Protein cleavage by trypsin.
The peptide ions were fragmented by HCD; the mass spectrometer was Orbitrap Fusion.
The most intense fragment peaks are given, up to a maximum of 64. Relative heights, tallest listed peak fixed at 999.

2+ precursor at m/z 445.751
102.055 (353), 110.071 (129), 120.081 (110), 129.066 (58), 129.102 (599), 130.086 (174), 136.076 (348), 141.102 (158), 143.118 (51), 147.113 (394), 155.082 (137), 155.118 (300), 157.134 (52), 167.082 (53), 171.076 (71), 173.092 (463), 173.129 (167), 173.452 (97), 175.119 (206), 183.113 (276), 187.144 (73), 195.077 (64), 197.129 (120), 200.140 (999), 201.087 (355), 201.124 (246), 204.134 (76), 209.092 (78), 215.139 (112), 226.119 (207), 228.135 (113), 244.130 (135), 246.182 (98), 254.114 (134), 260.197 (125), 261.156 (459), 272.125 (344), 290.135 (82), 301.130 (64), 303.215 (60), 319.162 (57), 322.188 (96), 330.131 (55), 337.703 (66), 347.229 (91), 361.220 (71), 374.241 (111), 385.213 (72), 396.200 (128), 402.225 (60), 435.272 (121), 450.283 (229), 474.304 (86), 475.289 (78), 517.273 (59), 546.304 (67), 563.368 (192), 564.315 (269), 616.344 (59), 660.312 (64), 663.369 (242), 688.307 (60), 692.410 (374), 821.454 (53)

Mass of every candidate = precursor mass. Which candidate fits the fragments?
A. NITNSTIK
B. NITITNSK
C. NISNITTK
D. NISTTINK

Answer: D
Compare the matched b and y ions: 4 for A, 3 for B, 3 for C and 6 for D.

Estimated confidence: 98%
Peak labels: 129.102 [y1-H2O], 130.086 [y1-NH3], 147.113 [y1], 200.140 [a2], 228.135 [b2], 244.130 [y2-NH3], 261.156 [y2], 272.125 [internal STT-H2O], 290.135 [internal STT], 374.241 [y3], 475.289 [y4], 663.369 [y6]
Probably co-isolated: AEEIFRK/2 at m/z 446.75, with 201.087 [b2], 303.215 [y2], 330.131 [b3], 450.283 [y3], 563.368 [y4], 692.410 [y5], 821.454 [y6]